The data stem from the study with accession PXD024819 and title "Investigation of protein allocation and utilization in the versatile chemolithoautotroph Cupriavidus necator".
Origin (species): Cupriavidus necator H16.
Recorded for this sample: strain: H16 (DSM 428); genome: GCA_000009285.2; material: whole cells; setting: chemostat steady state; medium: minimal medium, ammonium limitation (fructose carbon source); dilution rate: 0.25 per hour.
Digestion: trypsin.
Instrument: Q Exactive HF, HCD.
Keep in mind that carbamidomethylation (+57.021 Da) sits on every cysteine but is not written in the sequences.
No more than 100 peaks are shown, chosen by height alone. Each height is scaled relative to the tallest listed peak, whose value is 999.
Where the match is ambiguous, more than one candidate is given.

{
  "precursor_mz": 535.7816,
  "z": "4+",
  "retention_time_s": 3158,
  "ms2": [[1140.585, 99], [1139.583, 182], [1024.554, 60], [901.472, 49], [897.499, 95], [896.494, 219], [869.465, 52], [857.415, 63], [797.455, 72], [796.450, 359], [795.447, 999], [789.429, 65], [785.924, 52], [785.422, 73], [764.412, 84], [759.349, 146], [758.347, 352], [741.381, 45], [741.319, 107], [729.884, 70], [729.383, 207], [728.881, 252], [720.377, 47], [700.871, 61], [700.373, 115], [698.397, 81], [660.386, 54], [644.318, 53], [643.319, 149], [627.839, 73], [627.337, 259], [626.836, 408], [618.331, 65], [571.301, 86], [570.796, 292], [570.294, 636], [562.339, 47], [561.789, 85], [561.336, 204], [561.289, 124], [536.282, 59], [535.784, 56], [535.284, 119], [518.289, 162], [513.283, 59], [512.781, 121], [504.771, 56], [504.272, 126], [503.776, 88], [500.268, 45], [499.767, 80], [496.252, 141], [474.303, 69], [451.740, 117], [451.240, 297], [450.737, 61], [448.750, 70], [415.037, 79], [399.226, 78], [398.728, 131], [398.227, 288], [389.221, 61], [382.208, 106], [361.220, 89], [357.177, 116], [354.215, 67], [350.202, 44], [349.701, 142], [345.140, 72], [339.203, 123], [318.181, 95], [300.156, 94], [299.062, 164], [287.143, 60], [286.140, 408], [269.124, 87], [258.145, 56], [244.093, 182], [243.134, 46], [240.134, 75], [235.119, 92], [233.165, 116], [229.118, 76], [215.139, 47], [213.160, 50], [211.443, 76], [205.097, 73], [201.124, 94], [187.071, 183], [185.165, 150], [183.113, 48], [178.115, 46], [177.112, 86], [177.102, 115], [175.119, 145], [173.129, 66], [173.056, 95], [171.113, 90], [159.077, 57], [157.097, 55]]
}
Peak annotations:
ion	m/z
y1	175.119
y3	361.220
y4	474.303
y5	561.336
y6	698.397
y6++	349.701
y7	795.447
y7++	398.227
y8	896.494
y8++	448.750
y9	1024.554
y9++	512.781
y10	1139.583
y10++	570.294
y11++	626.836
y12++	700.373
y13++	728.881
y14++	785.422
b2	173.056
b3	286.140
b8	741.381
y7-H2O++	389.221
y9-H2O++	503.776
y9-NH3++	504.272
y10-H2O++	561.289
a3	258.145
parent++++	535.784
VG internal	157.097
GE-CO internal	159.077
LG internal	171.113
SL-CO internal	173.129
GF-CO internal	177.102
SL-H2O internal	183.113
LV-CO internal	185.165
GE internal	187.071
SL internal	201.124
GF internal	205.097
LV internal	213.160
EL-CO internal	215.139
DL internal	229.118
PH internal	235.119
EL internal	243.134
DQ internal	244.093
GEL internal	300.156
LGF internal	318.181
DQT internal	345.140
IDQ internal	357.177
LVGE internal	399.226
b3 iso1	287.143
y6++ iso1	350.202
y7++ iso1	398.728
y9-NH3++ iso1	504.771
y9++ iso1	513.283
y10-H2O++ iso1	561.789
y5 iso1	562.339
y10++ iso1	570.796
y10++ iso2	571.301
y11++ iso1	627.337
y11++ iso2	627.839
y12++ iso1	700.871
y13++ iso1	729.383
y13++ iso2	729.884
y14++ iso1	785.924
y7 iso1	796.450
y7 iso2	797.455
y8 iso1	897.499
y10 iso1	1140.585
Proposed peptides:
1. GDLVGELGFIDQTPHSLSVR (confidence 99%)
Modified residues: none
Molecular formula: C94H150N26O31
Monoisotopic mass: 2139.0960 Da
Explained intensity: 73%
Backbone bonds with an ion: 15 of 19
Source protein: Cyclic nucleotide-binding domain-containing protein (hoxI, Q79IN9)
Order not shown by the fragments: G1-D2, V4-E6, S18-V19